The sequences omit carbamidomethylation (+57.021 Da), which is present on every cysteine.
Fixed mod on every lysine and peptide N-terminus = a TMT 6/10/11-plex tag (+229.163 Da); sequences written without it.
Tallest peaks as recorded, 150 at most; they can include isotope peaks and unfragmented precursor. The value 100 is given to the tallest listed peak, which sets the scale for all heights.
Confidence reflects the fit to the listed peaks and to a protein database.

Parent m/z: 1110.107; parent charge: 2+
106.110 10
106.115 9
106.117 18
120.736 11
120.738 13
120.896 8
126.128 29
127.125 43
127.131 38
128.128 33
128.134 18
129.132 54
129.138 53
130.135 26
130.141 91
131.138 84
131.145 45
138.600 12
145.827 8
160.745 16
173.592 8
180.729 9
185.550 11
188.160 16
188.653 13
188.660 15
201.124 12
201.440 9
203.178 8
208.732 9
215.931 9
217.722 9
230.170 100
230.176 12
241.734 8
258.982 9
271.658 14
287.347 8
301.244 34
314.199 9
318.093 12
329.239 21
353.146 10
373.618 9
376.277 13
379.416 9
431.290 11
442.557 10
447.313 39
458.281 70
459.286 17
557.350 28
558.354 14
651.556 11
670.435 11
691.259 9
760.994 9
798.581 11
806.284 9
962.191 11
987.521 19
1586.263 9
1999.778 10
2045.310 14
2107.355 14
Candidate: VEVISDDIELISDDAK
Estimated confidence: 90%
Mods: only the fixed ones
Measured neutral mass: 2218.199 Da
Stretches of unproven order: S5-D7, I8-D14
Marked peaks: 126.13 reporter ion, 127.13 reporter ion, 127.13 reporter ion, 128.13 reporter ion, 128.13 reporter ion, 129.13 reporter ion, 129.14 reporter ion, 130.14 reporter ion, 130.14 reporter ion, 131.14 reporter ion, 131.15 reporter ion, 230.17 tag ion, 301.24 a1, 318.09 int SDD, 329.24 b1, 376.28 y1, 447.31 y2, 458.28 b2, 459.29 b2 13C, 557.35 b3, 558.35 b3 13C, 670.44 b4, 987.52 b7

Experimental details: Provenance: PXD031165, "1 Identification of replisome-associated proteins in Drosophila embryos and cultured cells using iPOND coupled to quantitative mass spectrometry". The origin of the sample is Drosophila melanogaster. Conditions of this sample: material: whole embryos; time: 3-5 h after egg laying (post-MZT); extract: iPOND streptavidin pull-down of EdU-labelled nascent chromatin; multiplexed conditions: EdU pulse and thymidine chase replicates. Peptides were generated by digestion with trypsin. The data were collected using HCD fragmentation.